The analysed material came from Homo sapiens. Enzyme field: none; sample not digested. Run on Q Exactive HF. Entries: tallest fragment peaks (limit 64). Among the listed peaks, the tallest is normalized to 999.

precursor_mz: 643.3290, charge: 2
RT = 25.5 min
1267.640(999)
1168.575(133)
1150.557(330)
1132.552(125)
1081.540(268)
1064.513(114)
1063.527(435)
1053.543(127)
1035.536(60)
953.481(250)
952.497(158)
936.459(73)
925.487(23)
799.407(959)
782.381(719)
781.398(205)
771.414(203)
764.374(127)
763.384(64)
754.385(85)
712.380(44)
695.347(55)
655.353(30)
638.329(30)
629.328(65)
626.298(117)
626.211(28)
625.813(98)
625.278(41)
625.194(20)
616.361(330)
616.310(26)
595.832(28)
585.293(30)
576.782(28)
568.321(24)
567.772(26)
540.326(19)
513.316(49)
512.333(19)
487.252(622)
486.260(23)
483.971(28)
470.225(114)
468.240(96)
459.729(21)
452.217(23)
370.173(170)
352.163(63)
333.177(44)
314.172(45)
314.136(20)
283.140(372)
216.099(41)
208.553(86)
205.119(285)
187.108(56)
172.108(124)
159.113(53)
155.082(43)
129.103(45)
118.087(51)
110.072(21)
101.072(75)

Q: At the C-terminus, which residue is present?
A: Valine, symbol V.

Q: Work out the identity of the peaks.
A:
118.087: y1
205.119: y2
333.177: y3
487.252: y5
568.321: b5
655.353: b6
712.380: b7
799.407: b8
953.481: b10
1081.540: b11
1168.575: b12
187.108: y2-H2O
470.225: y5-NH3
638.329: b6-NH3
695.347: b7-NH3
781.398: b8-H2O
782.381: b8-NH3
936.459: b10-NH3
468.240: b10-H2O 2+
1063.527: b11-H2O
1064.513: b11-NH3
1150.557: b12-H2O
101.072: a1
540.326: a5
771.414: a8
925.487: a10
1053.543: a11
155.082: internal PG
216.099: internal QS
283.140: internal PGQ
370.173: internal SPGQ

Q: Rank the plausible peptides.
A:
- QPRSVSGSPGQSV | 0.99

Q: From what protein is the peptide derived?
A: Immunoglobulin lambda variable 2-11 (IGLV2-11, P01706), residues 25 to 37.

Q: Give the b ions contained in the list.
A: b5, b6, b7, b8, b10, b11 and b12.

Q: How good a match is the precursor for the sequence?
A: The theoretical value, m/z 643.3284, yields a relative error of +0.9 ppm.